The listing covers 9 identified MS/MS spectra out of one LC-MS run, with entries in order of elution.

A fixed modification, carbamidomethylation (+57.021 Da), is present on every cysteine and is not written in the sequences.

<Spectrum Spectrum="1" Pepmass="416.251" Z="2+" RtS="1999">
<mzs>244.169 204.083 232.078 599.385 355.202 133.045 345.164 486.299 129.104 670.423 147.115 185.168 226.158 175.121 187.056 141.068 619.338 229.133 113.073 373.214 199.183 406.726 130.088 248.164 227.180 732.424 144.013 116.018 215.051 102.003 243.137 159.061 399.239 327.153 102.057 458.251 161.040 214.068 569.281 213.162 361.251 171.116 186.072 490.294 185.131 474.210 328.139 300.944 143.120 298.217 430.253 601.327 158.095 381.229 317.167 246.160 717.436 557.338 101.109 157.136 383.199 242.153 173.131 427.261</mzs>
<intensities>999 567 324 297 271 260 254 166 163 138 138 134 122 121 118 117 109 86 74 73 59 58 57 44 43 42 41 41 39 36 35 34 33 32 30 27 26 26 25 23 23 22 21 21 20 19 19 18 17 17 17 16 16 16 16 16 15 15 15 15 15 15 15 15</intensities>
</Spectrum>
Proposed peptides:
#1 VIEELTK (90%)
Theoretical neutral mass: 830.4749 Da
Matched intensity: 14%
Precursor neutral mass: 830.487 Da
Fragment assignments:
  101.109 immonium K
  102.057 immonium E
  129.104 y1-H2O
  130.088 y1-NH3
  147.115 y1
  185.168 a2
  213.162 b2
  248.164 y2
  361.251 y3
  490.294 y4
  601.327 y5-H2O
  619.338 y5
  732.424 y6
Probable co-eluting peptide: CALIEPK/2 at m/z 415.73, with b2 232.078, y2 244.169, b3 345.164, y3 373.214, b4 458.251, y4 486.299, y5 599.385, y6 670.423

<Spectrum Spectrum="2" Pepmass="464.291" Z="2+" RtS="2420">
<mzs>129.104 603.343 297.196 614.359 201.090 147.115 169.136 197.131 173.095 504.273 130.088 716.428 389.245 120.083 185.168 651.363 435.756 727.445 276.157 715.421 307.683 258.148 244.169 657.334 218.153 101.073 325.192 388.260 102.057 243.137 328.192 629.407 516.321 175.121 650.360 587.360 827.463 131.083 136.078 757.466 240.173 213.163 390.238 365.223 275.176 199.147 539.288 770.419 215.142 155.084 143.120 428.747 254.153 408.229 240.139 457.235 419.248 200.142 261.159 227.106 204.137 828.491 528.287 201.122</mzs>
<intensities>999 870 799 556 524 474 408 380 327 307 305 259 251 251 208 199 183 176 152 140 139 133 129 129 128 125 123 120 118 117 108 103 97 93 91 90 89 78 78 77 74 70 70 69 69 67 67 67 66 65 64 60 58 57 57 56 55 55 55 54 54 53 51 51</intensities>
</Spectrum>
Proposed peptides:
#1 VAQIEVIR (90%)
#2 NLAIQLQK (5%)
Theoretical neutral mass: 926.5549 Da
Matched intensity: 6%
Precursor neutral mass: 926.567 Da
Fragment assignments for the leading candidate:
  101.073 immonium Q
  102.057 immonium E
  143.120 a2
  175.121 y1
  516.321 y4
  629.407 y5
  757.466 y6
Probable co-eluting peptide: AELPELGAK/2 at m/z 464.27, with y1 147.115, b2 201.090, y2 218.153, y3 275.176, y4 388.260, y6 614.359, y7 727.445

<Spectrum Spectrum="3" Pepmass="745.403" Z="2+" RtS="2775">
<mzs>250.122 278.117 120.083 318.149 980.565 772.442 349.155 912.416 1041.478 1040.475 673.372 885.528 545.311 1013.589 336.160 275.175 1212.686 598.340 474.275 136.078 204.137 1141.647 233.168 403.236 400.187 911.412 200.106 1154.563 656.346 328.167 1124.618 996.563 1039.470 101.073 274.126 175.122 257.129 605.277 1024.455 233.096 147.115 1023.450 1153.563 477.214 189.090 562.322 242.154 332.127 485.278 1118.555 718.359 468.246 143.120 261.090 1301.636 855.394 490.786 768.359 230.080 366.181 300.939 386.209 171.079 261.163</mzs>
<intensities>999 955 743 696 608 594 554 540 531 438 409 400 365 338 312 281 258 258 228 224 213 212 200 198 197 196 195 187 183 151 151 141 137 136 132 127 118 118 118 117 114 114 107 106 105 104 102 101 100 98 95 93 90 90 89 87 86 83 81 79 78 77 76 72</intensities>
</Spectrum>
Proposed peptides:
#1 NYAQQLVQAAQAGK (99%)
Theoretical neutral mass: 1488.7685 Da
Matched intensity: 53%
Precursor neutral mass: 1488.791 Da
Fragment assignments:
  101.073 immonium Q
  136.078 immonium Y
  147.115 y1
  200.106 AQ internal
  204.137 y2
  242.154 QL internal
  250.122 a2
  257.129 QQ internal
  261.090 b2-NH3
  275.175 y3
  278.117 b2
  328.167 AQQ internal
  332.127 b3-NH3
  349.155 b3
  386.209 y4-NH3
  403.236 y4
  474.275 y5
  477.214 b4
  545.311 y6
  605.277 b5
  656.346 y7-NH3
  673.372 y7
  718.359 b6
  772.442 y8
  885.528 y9
  996.563 y10-NH3
  1013.589 y10
  1124.618 y11-NH3
  1141.647 y11
  1212.686 y12

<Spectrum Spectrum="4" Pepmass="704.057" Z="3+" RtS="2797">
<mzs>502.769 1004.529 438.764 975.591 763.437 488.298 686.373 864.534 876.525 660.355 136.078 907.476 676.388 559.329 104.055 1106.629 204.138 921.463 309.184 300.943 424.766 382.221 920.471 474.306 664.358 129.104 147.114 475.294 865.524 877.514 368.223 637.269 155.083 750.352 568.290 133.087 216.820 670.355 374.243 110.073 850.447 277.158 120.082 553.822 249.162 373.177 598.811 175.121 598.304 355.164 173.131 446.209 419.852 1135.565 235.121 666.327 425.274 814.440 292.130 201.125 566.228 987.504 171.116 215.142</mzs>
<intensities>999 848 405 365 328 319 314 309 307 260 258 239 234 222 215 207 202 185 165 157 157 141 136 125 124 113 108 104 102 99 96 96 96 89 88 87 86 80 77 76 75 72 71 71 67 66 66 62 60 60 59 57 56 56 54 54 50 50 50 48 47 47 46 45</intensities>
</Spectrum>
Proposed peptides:
#1 LYLHHVLVMPGYQGQGLGK (99%)
Theoretical neutral mass: 2109.1194 Da
Matched intensity: 63%
Precursor neutral mass: 2109.149 Da
Fragment assignments:
  104.055 immonium M
  110.073 immonium H
  129.104 y1-H2O
  136.078 immonium Y
  147.114 y1
  155.083 PG internal
  171.116 GL internal
  204.138 y2
  249.162 a2
  277.158 b2
  374.243 y4
  382.221 b6^2+
  438.764 b7^2+
  446.209 PGYQ internal
  488.298 b8^2+
  502.769 y10^2+
  553.822 b9^2+
  559.329 y6
  568.290 y11^2+
  664.358 b5
  670.355 y7-NH3
  763.437 b6
  850.447 y8
  876.525 b7
  907.476 y9
  975.591 b8
  987.504 y10-NH3
  1004.529 y10
  1106.629 b9
  1135.565 y11

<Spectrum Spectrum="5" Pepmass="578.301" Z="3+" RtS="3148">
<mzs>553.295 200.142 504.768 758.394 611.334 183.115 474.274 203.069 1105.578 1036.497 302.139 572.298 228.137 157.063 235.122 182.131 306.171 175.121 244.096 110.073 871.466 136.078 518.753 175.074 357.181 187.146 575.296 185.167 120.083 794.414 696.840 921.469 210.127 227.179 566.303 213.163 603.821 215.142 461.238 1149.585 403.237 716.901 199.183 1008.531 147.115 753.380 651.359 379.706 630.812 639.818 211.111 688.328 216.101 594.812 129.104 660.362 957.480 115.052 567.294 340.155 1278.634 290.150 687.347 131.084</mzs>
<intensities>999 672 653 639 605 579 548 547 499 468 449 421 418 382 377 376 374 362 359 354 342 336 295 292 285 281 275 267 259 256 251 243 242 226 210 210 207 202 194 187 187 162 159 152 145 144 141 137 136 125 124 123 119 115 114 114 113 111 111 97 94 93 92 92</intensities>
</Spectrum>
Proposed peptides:
#1 QVINEIDYFHALDR (99%)
Theoretical neutral mass: 1731.8580 Da
Matched intensity: 52%
Precursor neutral mass: 1731.881 Da
Fragment assignments:
  110.073 immonium H
  120.083 immonium F
  136.078 immonium Y
  175.121 y1
  185.167 VI-CO internal
  200.142 a2
  210.127 b2-H2O
  211.111 b2-NH3
  213.163 VI internal
  216.101 NE-CO internal
  228.137 b2
  244.096 NE internal
  290.150 y2
  306.171 y5^2+
  357.181 INE internal
  379.706 y6^2+
  403.237 y3
  461.238 y7^2+
  474.274 y4
  518.753 y8^2+
  566.303 b5-H2O
  572.298 p-H2O^3+
  575.296 y9^2+
  611.334 y5
  630.812 y10-H2O^2+
  639.818 y10^2+
  688.328 y11-NH3^2+
  696.840 y11^2+
  753.380 y12^2+
  794.414 b7-H2O
  921.469 y7
  957.480 b8-H2O
  1036.497 y8
  1149.585 y9
  1278.634 y10

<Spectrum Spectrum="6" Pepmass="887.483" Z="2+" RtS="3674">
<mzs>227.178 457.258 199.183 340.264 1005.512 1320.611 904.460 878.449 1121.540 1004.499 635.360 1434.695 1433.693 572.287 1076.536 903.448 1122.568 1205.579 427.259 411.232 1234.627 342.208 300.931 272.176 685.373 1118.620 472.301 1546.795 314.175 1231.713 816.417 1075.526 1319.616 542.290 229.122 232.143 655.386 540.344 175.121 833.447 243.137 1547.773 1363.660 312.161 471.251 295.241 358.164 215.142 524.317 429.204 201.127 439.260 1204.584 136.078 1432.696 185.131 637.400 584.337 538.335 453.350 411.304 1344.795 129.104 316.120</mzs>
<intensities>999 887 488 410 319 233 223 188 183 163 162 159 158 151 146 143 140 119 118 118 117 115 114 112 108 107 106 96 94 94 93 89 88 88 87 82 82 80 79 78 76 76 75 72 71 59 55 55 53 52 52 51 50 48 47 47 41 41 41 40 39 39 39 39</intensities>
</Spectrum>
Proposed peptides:
#1 ILIAELDGAGADYPLSR (99%)
Theoretical neutral mass: 1772.9309 Da
Matched intensity: 41%
Precursor neutral mass: 1772.951 Da
Fragment assignments:
  136.078 immonium Y
  175.121 y1
  199.183 a2
  227.178 b2
  314.175 IAE internal
  340.264 b3
  358.164 ELD internal
  411.304 b4
  427.259 LIAE internal
  429.204 AELD internal
  472.301 y4
  540.344 b5
  635.360 y5
  878.449 y8
  1121.540 y11
  1234.627 y12
  1363.660 y13
  1434.695 y14
  1547.773 y15

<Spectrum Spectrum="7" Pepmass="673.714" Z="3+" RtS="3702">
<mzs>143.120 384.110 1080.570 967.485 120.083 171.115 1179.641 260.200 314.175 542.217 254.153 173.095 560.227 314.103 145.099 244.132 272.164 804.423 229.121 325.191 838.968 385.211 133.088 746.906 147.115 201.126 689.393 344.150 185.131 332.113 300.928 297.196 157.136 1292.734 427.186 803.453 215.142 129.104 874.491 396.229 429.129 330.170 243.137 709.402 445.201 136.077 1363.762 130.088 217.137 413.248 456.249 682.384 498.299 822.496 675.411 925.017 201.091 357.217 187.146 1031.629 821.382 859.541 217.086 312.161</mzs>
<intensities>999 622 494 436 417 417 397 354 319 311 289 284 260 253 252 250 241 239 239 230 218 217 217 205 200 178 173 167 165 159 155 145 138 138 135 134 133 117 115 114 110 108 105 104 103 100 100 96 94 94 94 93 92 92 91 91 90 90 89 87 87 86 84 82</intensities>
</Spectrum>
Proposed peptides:
#1 GLTAAIEAIVLYDGKEDLK (99%)
Theoretical neutral mass: 2018.0936 Da
Matched intensity: 68%
Precursor neutral mass: 2018.120 Da
Fragment assignments:
  129.104 y1-H2O
  130.088 y1-NH3
  136.077 immonium Y
  143.120 a2
  145.099 TA-CO internal
  147.115 y1
  157.136 AI-CO internal
  171.115 b2
  173.095 TA internal
  185.131 AI internal
  187.146 LT-CO internal
  201.091 EA internal
  201.126 DL-CO internal
  215.142 LT internal
  229.121 DL internal
  243.137 IE internal
  244.132 TAA internal
  254.153 b3-H2O
  260.200 y2
  272.164 b3
  314.175 AIE internal
  325.191 b4-H2O
  357.217 y3-H2O
  385.211 AAIE internal
  396.229 b5-H2O
  413.248 EAIV internal
  682.384 y12^2+
  689.393 y6
  709.402 b8-H2O
  746.906 y13^2+
  803.453 y14^2+
  804.423 y7
  838.968 y15^2+
  874.491 y16^2+
  925.017 y17^2+
  967.485 y8
  1080.570 y9
  1179.641 y10
  1292.734 y11
  1363.762 y12

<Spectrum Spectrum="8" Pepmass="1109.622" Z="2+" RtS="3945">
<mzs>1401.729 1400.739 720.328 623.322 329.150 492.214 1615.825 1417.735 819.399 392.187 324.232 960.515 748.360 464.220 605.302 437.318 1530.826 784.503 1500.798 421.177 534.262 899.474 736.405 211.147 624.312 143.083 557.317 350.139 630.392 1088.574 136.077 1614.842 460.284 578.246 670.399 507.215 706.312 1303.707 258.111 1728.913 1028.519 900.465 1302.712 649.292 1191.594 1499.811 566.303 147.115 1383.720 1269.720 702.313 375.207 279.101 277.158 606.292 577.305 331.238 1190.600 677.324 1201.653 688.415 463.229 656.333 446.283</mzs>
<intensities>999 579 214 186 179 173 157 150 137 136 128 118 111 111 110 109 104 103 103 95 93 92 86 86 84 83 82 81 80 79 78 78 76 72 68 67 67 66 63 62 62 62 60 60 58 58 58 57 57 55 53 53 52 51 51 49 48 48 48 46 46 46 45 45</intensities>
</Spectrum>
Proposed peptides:
#1 VFGGLTLLDTLQSQDGIEALK (90%)
Theoretical neutral mass: 2217.1893 Da
Matched intensity: 16%
Precursor neutral mass: 2217.229 Da
Fragment assignments:
  147.115 y1
  331.238 y3
  460.284 y4
  557.317 b6-H2O
  630.392 y6
  670.399 b7-H2O
  688.415 b7
  960.515 y9
  1088.574 y10
  1201.653 y11
  1302.712 y12
  1303.707 y12 M+1
  1417.735 y13
  1530.826 y14
Probable co-eluting peptide: AAADYLDVPLYQYLGGFNTK/2 at m/z 1110.07, with b2 143.083, b4 329.150, b5 492.214, y5 566.303, b6 605.302, y6 623.322, b7 720.328, y7 736.405, b8 819.399, y8 899.474, y10 1190.600, y12 1400.739, y13 1499.811, y14 1614.842

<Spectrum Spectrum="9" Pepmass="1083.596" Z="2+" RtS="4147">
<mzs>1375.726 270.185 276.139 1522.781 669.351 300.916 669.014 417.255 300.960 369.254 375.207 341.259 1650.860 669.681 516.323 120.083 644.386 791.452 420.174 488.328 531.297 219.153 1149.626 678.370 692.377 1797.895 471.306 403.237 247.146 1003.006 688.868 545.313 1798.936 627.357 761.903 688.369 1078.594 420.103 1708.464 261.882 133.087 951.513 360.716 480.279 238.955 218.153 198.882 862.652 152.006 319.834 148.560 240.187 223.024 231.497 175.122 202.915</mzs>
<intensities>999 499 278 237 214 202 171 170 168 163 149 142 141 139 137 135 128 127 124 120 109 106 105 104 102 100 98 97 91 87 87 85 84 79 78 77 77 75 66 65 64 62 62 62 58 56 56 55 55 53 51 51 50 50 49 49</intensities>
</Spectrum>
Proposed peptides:
#1 VGIVFQFPEAQLFEETIAK (90%)
Theoretical neutral mass: 2165.1409 Da
Matched intensity: 59%
Precursor neutral mass: 2165.177 Da
Fragment assignments:
  120.083 immonium F
  218.153 y2
  219.153 VF-CO internal
  247.146 VF internal
  270.185 b3
  276.139 FQ internal
  341.259 a4
  369.254 b4
  375.207 VFQ internal
  417.255 GIVF internal
  488.328 a5
  516.323 b5
  627.357 b6-NH3
  644.386 b6
  688.369 y12^2+
  688.868 y12^2+ M+1
  761.903 y13^2+
  791.452 b7
  1078.594 y9
  1149.626 y10
  1375.726 y12
  1522.781 y13
  1650.860 y14

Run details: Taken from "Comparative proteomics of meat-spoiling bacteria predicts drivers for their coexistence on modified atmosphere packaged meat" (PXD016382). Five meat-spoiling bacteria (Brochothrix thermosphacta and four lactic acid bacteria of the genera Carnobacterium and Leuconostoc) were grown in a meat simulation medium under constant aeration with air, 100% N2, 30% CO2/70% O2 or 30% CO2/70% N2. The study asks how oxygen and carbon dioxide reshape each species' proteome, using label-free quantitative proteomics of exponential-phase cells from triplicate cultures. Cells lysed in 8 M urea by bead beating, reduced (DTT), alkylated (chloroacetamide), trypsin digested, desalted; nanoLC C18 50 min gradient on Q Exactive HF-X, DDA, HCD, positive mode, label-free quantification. Sample details: material: bacterial cells; medium: meat simulation medium; time: exponential growth phase. Proteins were cut into peptides with trypsin. Instrument: Q Exactive HF-X (fragmentation by HCD).